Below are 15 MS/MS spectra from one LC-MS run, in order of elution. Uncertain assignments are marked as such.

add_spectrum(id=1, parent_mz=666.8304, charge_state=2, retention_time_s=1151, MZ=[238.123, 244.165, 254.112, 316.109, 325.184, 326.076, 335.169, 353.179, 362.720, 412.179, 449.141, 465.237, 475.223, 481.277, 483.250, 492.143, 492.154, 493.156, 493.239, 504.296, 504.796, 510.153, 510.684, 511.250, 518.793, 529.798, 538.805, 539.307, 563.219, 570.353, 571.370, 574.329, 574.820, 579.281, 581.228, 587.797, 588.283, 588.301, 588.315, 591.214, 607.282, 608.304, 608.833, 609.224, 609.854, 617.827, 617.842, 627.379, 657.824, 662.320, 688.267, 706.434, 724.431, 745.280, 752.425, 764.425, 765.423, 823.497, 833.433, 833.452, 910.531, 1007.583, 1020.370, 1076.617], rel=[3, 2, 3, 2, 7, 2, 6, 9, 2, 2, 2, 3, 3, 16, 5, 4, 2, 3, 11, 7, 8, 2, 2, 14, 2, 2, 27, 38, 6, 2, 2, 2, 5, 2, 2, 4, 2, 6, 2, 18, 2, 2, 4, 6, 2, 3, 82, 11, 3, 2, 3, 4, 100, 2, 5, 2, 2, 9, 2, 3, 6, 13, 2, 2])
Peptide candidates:
1) SAS(+79.97)PSVPGPTKPK 0.99
Molecular formula: C55H94N15O21P
Share of listed intensity explained: 71%
Species: Homo sapiens
Matched peaks: y2 244.165; b3 326.076; int(PGPT) 353.179; y7(2+) 362.720; b5-98 412.179; int(PGPTK) 481.277; b5-18 492.154; y10(2+) 504.296; y10(2+) M+1 504.796; b5 510.153; b6-98 511.250; y11-98(2+) 538.805; y5 570.353; y12-98(2+) 574.329; y11-17(2+) 579.281; a6 581.228; y11(2+) 587.797; b6-18 591.214; b7-98 608.304; b6 609.224; parent-98(2+) 617.842; y6 627.379; parent-18(2+) 657.824; b7-18 688.267; y7 724.431; b8-18 745.280; y8 823.497; y9 910.531; y10 1007.583; y11-98 1076.617

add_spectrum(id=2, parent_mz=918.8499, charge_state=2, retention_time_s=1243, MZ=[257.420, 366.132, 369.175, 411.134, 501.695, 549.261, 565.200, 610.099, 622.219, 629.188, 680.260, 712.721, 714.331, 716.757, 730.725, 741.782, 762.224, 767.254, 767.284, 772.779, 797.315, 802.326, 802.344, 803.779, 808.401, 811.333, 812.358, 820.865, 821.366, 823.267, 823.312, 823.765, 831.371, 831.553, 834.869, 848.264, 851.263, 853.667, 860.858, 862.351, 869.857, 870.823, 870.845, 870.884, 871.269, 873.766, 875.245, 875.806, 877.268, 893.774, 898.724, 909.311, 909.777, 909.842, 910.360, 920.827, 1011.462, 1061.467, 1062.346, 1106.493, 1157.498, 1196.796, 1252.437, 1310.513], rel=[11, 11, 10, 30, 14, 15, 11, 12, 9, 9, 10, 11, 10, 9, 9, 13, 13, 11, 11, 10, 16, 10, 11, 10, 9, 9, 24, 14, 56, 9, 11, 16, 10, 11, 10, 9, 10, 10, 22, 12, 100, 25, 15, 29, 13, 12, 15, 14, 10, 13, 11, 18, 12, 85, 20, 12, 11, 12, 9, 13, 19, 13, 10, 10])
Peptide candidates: unassigned

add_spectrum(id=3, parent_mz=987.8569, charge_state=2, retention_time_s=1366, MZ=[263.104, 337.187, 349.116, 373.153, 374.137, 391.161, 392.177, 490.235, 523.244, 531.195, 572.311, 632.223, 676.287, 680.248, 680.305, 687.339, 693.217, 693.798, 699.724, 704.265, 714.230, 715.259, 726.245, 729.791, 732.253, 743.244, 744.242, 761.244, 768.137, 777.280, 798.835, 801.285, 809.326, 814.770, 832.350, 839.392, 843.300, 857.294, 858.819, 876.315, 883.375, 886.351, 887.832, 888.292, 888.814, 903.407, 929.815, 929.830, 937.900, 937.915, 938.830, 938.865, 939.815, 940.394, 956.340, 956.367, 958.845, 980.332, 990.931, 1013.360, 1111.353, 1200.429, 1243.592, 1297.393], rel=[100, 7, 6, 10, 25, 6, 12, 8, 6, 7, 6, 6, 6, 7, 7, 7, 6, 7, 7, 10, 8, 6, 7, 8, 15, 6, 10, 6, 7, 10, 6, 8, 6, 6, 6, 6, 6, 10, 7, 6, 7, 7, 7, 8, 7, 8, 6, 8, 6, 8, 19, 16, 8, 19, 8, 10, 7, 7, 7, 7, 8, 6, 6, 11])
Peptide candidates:
1) YGGDSDHPS(+79.97)DGETSVQPM(+15.99) 0.85
Molecular formula: C76H112N21O37PS
Share of listed intensity explained: 37%
Species: Homo sapiens
Matched peaks: y2 263.104; y3-18 373.153; y3-17 374.137; y3 391.161; y4 490.235; b13(2+) 699.724; b7-18 714.230; b7 732.253; b14(2+) 743.244; parent-98(2+) 938.865; b10-98 1013.360; b10 1111.353; b12 1297.393

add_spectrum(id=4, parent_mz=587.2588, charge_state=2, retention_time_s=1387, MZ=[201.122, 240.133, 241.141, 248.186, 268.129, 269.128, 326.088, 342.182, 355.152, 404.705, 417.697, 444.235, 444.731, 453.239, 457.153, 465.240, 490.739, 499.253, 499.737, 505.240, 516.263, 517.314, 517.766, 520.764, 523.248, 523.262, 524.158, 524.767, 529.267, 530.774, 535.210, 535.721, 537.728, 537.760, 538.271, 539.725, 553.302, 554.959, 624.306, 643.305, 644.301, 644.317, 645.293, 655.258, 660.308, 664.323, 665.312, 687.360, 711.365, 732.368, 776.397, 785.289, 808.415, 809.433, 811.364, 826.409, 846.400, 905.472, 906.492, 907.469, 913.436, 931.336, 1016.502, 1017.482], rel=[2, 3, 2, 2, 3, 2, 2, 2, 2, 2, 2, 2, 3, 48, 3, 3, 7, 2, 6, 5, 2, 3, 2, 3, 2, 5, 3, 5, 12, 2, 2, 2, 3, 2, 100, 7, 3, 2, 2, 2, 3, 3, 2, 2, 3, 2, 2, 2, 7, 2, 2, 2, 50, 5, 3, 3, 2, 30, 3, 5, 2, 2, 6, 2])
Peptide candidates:
1) S(+79.97)TPPSAYGSVK 0.35
2) ST(+79.97)PPSAYGSVK 0.20
Positional isomers that this scan does not fully resolve.
Matched peaks for the first candidate: b3-98 268.129; y9-18(2+) 444.235; y9-17(2+) 444.731; y9(2+) 453.239; b6-98 523.248; parent-98(2+) 538.271; y5 553.302; y7 711.365; y8 808.415; y9 905.472

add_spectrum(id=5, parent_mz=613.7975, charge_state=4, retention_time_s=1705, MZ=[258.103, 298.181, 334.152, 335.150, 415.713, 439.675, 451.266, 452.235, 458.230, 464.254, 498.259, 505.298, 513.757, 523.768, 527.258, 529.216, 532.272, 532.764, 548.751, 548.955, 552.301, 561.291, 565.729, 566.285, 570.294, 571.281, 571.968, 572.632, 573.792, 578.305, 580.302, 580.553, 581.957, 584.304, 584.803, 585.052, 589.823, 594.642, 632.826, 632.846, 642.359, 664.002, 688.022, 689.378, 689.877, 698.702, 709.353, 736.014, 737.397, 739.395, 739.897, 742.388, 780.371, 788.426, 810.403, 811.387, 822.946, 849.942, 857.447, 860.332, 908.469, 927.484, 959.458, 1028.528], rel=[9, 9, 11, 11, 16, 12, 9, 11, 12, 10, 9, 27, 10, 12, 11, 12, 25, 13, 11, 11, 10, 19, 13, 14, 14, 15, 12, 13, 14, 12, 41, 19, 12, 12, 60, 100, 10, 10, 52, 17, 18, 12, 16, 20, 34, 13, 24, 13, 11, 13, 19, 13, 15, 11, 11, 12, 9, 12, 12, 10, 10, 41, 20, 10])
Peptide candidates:
1) PIHSSTSS(+79.97)PTISIHEVGHTGVTK 0.45
2) PIHS(+79.97)STSSPTISIHEVGHTGVTK 0.15
3) PIHSSTS(+79.97)SPTISIHEVGHTGVTK 0.10
4) PIHSS(+79.97)TSSPTISIHEVGHTGVTK 0.10
Positional isomers that this scan does not fully resolve.
Matched peaks for the first candidate: int(ISIH) 451.266; y9(2+) 464.254; y5 505.298; y10-18(2+) 523.768; b10-18(2+) 529.216; y12(2+) 632.826; y6 642.359; y13(2+) 689.378; y14(2+) 739.897; y15(2+) 788.426; y16-98(2+) 822.946; y9 927.484

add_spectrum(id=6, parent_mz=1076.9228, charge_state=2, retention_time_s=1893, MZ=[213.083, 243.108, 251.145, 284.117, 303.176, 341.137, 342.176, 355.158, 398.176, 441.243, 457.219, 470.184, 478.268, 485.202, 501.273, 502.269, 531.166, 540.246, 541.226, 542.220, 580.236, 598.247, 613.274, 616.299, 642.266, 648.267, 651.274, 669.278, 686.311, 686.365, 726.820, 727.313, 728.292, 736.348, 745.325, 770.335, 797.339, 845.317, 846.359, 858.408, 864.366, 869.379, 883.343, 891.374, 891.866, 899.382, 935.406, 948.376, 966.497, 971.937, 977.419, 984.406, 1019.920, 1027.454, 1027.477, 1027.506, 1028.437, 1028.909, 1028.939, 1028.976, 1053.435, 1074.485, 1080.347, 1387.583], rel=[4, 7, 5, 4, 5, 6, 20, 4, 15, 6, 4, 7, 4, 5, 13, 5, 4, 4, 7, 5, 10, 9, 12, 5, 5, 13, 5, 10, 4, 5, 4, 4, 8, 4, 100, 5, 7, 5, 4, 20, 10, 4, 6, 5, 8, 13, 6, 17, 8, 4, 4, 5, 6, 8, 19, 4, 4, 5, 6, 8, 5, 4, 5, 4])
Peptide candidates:
1) ADAPDAGAQS(+79.97)DSELPSYHQN 0.90
2) ADAPDAGAQSDS(+79.97)ELPSYHQN 0.10
Positional isomers that this scan does not fully resolve.
Molecular formula: C85H126N25O39P
Share of listed intensity explained: 50%
Species: Homo sapiens
Matched peaks for the first candidate: y2-18 243.108; b4 355.158; y3 398.176; b5 470.184; b6 541.226; b7-18 580.236; b7 598.247; int(PSYHQ) 613.274; y5 648.267; b8-18 651.274; b8 669.278; y6-18 727.313; y6-17 728.292; y6 745.325; b9 797.339; y7 858.408; y17-98(2+) 899.382; y17(2+) 948.376; y9 1074.485

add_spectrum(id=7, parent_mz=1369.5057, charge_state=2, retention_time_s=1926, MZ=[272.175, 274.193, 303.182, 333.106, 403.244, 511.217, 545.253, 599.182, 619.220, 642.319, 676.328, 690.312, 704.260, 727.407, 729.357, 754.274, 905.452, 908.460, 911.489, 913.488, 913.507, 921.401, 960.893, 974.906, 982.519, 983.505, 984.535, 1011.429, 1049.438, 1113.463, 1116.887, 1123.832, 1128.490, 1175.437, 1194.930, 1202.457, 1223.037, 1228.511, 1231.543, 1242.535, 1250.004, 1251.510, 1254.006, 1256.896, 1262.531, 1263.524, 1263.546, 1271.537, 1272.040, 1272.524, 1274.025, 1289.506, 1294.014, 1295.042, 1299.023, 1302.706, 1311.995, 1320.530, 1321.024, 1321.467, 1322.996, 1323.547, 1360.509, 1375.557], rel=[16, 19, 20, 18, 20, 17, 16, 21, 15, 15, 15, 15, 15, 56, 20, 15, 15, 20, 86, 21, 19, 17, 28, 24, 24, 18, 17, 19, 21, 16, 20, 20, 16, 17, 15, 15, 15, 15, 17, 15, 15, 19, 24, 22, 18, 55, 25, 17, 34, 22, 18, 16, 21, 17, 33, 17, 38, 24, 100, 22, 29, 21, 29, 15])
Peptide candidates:
1) DESASETS(+79.97)TPS(+79.97)EHS(+79.97)AAPSPQVEVR 0.20
2) DESASETST(+79.97)PS(+79.97)EHS(+79.97)AAPSPQVEVR 0.10
3) DESASETS(+79.97)T(+79.97)PSEHS(+79.97)AAPSPQVEVR 0.10
4) DESASETS(+79.97)T(+79.97)PS(+79.97)EHSAAPSPQVEVR 0.05
Positional isomers that this scan does not fully resolve.
Matched peaks for the first candidate: b6 619.220; y6 727.407; y8 911.489; y17-98(2+) 960.893; y9 982.519; y18-98(2+) 1011.429; y23(2+) 1311.995; parent-98(2+) 1320.530; parent-18(2+) 1360.509

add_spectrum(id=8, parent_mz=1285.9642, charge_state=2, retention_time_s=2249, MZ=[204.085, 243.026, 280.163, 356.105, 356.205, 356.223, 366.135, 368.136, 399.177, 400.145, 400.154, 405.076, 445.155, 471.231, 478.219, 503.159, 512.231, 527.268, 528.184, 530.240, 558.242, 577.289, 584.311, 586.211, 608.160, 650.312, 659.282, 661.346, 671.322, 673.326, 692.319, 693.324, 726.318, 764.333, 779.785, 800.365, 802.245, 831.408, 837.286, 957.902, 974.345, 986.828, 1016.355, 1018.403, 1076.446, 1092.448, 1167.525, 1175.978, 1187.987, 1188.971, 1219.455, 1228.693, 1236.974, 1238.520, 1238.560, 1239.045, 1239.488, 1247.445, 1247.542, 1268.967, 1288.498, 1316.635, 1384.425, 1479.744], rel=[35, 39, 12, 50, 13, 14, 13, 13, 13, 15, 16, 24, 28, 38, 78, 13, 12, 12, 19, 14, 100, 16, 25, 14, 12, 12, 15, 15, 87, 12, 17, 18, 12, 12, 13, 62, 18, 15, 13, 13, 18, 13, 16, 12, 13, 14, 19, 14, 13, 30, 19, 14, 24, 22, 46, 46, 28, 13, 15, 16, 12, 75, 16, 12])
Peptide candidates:
1) EEDALLEN(+0.98)GSQS(+79.97)NES(+79.97)DDVSTDR 0.55
2) EEDALLENGSQS(+79.97)NES(+79.97)DDVSTDR selected as M+1 0.25
3) EEDALLENGSQ(+0.98)S(+79.97)NES(+79.97)DDVSTDR 0.05
The 1 Da shift has two readings: isotope or deamidation.
Species: Homo sapiens
Matched peaks for the first candidate: b3-18 356.105; b4 445.155; y4 478.219; a5 530.240; b5 558.242; y5 577.289; b6 671.322; y6 692.319; y14-98(2+) 779.785; b7 800.365; y8 974.345; parent-98(2+) 1236.974; y11 1384.425

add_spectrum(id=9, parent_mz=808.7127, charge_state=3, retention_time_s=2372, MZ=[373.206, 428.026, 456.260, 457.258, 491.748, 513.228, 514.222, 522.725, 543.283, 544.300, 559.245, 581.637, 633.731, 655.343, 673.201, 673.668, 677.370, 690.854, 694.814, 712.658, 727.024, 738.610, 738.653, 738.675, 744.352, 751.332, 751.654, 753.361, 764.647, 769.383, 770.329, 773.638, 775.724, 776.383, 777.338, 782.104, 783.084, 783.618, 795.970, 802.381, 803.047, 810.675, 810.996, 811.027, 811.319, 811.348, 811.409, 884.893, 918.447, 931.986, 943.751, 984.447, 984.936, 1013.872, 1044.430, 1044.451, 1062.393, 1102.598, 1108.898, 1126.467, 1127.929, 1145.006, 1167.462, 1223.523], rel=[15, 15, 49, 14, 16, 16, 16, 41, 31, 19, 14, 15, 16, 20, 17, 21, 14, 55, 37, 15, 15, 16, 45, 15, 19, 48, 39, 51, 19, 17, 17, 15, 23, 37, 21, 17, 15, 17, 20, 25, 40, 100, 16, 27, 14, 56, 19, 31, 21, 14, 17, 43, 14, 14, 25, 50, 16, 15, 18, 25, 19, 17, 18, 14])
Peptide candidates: no confident match

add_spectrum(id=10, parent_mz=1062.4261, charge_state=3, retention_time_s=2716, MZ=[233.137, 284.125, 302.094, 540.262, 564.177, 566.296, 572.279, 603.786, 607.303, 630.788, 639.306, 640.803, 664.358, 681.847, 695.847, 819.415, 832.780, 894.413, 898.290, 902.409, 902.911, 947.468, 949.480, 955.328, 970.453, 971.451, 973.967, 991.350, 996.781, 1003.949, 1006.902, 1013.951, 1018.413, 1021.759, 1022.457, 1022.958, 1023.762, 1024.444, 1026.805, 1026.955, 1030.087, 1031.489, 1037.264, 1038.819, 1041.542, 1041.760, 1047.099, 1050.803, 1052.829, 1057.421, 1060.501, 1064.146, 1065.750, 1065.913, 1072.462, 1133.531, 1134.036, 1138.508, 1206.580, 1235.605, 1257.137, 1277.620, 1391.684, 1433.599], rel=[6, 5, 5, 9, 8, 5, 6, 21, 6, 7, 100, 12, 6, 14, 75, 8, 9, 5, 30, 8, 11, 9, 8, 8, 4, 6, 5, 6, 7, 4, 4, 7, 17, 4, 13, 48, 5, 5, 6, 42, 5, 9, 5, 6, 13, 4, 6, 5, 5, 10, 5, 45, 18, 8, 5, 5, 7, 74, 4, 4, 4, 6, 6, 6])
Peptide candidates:
1) M(+15.99)LPHAPGVQMQAIPEDAVHEDS(+79.97)GDEDGED 0.75
2) MLPHAP(+15.99)GVQMQAIPEDAVHEDS(+79.97)GDEDGED 0.05
Positional isomers that this scan does not fully resolve.
Matched peaks for the first candidate: y3-18 302.094; y5 564.177; b11(2+) 603.786; b12-17(2+) 630.788; b12(2+) 639.306; b13(2+) 695.847; b8 819.415; y16(2+) 898.290; b9 947.468; b10-18 1060.501; b21-17(2+) 1133.531; b21-17(2+) M+1 1134.036; b11 1206.580; b12 1277.620; b26(2+) 1433.599

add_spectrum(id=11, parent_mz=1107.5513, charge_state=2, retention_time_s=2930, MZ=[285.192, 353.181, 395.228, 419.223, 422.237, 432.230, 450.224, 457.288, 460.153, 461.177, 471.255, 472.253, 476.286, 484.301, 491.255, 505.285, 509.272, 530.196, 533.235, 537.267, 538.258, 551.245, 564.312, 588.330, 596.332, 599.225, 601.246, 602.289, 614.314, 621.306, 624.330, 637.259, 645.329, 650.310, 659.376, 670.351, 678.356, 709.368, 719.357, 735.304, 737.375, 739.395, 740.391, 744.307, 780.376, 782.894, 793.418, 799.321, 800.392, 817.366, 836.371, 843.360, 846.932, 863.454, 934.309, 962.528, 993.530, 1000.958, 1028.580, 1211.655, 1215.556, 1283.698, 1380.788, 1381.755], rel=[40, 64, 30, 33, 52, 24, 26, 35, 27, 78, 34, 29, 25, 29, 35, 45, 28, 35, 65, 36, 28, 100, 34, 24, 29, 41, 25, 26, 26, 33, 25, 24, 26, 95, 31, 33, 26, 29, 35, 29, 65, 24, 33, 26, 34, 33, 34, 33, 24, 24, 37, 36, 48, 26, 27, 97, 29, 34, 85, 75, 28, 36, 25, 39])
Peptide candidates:
1) PS(+79.97)PVSSTVPAPSPLSAAAVSPSK 0.60
2) PSPVSST(+79.97)VPAPSPLSAAAVSPSK 0.10
Positional isomers that this scan does not fully resolve.
Matched peaks for the first candidate: b4 461.177; y11-18(2+) 505.285; b5-18 530.196; b6-98 537.267; y6 588.330; y7 659.376; b8-98 737.375; y13 1211.655

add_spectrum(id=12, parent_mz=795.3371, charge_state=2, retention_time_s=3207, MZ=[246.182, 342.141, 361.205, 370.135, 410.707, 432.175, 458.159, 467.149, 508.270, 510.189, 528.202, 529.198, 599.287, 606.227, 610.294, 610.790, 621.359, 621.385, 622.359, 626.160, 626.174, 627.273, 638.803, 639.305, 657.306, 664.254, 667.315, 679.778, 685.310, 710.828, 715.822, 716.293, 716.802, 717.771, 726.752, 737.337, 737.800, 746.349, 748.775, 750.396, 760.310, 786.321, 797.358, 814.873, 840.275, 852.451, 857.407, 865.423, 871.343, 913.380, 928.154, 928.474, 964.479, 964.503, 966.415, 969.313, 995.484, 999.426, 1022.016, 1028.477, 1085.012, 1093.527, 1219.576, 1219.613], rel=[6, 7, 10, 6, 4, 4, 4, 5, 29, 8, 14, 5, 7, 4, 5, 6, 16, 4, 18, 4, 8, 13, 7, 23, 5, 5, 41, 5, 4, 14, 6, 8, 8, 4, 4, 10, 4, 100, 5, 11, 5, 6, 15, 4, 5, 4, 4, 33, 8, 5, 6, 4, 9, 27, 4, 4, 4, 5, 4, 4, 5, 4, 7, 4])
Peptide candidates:
1) ASGGS(+79.97)GEVDELFDVK 0.99
Molecular formula: C64H101N16O29P
Share of listed intensity explained: 62%
Species: Homo sapiens
Matched peaks: y2 246.182; b5-98 342.141; y3 361.205; y4 508.270; b7-98 528.202; y11-98(2+) 610.294; y11-98(2+) M+1 610.790; y5 621.359; b7 626.174; b8-98 627.273; y12-98(2+) 638.803; y13-98(2+) 667.315; y14-98(2+) 710.828; y13(2+) 716.293; parent-98(2+) 746.349; y6 750.396; parent-18(2+) 786.321; b9 840.275; y7 865.423; b10-98 871.343; y8 964.503; b10 969.313; y9 1093.527; y11-98 1219.576

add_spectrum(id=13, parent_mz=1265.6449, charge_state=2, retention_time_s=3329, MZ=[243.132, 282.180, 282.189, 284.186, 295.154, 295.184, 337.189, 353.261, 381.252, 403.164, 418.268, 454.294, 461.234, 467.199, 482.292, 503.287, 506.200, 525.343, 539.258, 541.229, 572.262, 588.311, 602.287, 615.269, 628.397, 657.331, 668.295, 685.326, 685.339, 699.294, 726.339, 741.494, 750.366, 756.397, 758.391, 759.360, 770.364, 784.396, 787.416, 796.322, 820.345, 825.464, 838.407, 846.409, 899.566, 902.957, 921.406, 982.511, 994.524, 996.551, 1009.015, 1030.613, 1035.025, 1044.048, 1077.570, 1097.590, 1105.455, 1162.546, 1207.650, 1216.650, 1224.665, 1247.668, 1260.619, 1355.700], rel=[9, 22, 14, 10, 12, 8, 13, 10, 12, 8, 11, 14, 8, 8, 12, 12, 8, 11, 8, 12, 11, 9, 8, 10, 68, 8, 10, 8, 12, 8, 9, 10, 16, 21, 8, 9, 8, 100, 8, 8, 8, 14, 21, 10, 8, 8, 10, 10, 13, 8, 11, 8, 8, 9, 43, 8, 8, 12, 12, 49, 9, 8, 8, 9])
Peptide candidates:
1) RDNLGEVPLT(+79.97)PTEEASLPLAVTK 0.80
2) RDNLGEVPLTPT(+79.97)EEASLPLAVTK 0.05
Positional isomers that this scan does not fully resolve.
Species: Homo sapiens
Matched peaks for the first candidate: int(PLA) 282.180; int(PLAV) 381.252; y4 418.268; b5-17 539.258; y6 628.397; a6 657.331; b6-17 668.295; b6 685.326; y7 741.494; a7 756.397; b7 784.396; b16-98(2+) 846.409; y9 899.566; b17-98(2+) 902.957; b9 994.524; b10-98 1077.570; parent-98(2+) 1216.650

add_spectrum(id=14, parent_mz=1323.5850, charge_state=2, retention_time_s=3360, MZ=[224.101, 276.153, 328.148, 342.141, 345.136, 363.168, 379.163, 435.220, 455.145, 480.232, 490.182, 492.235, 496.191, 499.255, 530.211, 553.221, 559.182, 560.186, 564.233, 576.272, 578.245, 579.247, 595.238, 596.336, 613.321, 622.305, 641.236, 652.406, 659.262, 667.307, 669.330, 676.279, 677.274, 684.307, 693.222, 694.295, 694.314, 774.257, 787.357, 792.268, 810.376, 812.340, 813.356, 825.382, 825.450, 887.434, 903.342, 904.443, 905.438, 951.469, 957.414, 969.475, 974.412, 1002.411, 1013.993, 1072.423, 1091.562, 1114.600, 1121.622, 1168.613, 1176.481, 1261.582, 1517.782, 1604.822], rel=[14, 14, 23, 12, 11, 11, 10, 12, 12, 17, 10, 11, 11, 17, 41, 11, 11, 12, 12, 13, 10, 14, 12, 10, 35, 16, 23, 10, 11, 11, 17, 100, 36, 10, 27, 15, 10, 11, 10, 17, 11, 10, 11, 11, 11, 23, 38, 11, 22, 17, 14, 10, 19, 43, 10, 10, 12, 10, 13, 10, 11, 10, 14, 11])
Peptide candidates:
1) PLPS(+79.97)PDTDVPLSSVEIENPETSDQ 0.50
2) PLPSPDT(+79.97)DVPLSSVEIENPETSDQ 0.05
Positional isomers that this scan does not fully resolve.
Matched peaks for the first candidate: y6-17 659.262; y6 676.279; b8 903.342; b9-98 904.443; b9 1002.411

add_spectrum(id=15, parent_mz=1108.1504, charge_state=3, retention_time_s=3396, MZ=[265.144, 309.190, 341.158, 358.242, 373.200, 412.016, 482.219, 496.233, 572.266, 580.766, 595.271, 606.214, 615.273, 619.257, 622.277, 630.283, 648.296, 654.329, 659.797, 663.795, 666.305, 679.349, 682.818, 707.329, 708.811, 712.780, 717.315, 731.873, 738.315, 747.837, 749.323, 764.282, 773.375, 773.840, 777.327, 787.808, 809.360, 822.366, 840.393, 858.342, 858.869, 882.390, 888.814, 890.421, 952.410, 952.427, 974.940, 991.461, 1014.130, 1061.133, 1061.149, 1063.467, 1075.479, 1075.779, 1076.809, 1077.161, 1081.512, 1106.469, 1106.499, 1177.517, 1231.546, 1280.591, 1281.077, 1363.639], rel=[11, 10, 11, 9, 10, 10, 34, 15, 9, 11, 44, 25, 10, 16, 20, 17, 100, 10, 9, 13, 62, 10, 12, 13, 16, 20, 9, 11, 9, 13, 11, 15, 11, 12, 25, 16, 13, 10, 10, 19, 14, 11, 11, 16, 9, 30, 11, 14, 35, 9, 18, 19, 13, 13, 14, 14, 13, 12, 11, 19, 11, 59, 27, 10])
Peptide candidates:
1) T(+79.97)TPPESAPQN(+0.98)GPSPMAALMSVADTLGTAHS(+79.97)PK 0.85
2) T(+79.97)TPPESAPQ(+0.98)NGPSPMAALMSVADTLGTAHS(+79.97)PK 0.05
Molecular formula: C134H218N36O54P2S2
Share of listed intensity explained: 36%
Species: Homo sapiens
Matched peaks for the first candidate: y9(2+) 496.233; b6-98 595.271; b5 606.214; y5 619.257; y12-17(2+) 630.283; b7-98 666.305; y7-98 679.349; y14(2+) 747.837; b7 764.282; y7 777.327; y8 890.421; y9 991.461; y30(3+) 1014.130; b11-98 1063.467; parent-98(3+) 1075.479; y21(2+) 1081.512; y10 1106.499; y11 1177.517; y24(2+) 1231.546; y13 1363.639

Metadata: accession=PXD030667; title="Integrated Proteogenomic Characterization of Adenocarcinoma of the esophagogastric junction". Species sampled: Homo sapiens. Digestion of the proteins employed trypsin. The mass spectrometer was autoflex.